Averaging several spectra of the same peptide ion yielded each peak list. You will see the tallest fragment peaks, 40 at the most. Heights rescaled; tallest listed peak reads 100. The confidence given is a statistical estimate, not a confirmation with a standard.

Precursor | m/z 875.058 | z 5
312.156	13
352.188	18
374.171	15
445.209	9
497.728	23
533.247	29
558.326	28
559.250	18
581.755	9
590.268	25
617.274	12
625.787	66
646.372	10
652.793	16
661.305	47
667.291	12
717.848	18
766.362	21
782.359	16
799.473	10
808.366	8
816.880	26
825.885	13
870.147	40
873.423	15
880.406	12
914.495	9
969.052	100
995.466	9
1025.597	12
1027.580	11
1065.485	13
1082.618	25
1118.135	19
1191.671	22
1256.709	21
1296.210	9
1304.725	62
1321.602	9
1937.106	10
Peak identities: y(5) at 558.326, y(7) at 799.473, y(8) at 914.495, y(9) at 1027.580, y(17) at 1937.106, y(17)^2 at 969.052, y(17)^3 at 646.372, y(18)^2 at 1025.597, y(19)^2 at 1082.618, y(20)^2 at 1118.135, y(21)^2 at 1191.671, y(23)^2 at 1304.725, y(23)^3 at 870.147, b(5) at 667.291, b(6) at 766.362, b(7) at 880.406, b(8)^2 at 497.728, b(9) at 1065.485, b(9)^2 at 533.247, b(10)^2 at 590.268, b(11)^2 at 625.787, b(12) at 1321.602, b(12)^2 at 661.305, b(13)^2 at 717.848, b(15)^2 at 825.885, b(18)^2 at 995.466, y(23)-NH3^2 at 1296.210, b(10)-NH3^2 at 581.755, b(11)-NH3^2 at 617.274, b(12)-NH3^2 at 652.793, b(15)-H2O^2 at 816.880, b(16)-H2O^2 at 873.423, int(PEF) at 374.171, int(PEFA) at 445.209, int(PEFAN) at 559.250
Candidates, best first: {"HHQTYVNNANAALESLPEFANLPVEELITKLDQLPADKK": "99%"}
Modified residues: none
Elemental formula: C195H308N52O62
Bond coverage: 20 of 38
Protein: Superoxide dismutase [Mn] (sodA, P00448)
Organism: Escherichia coli
Order not fixed by the main ion series: H1-Y5, E14-S15, P17-E18, P23-K30, Q33-L34, P35-K39

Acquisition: The sample was obtained from Escherichia coli. The technique used to fragment the peptides was HCD.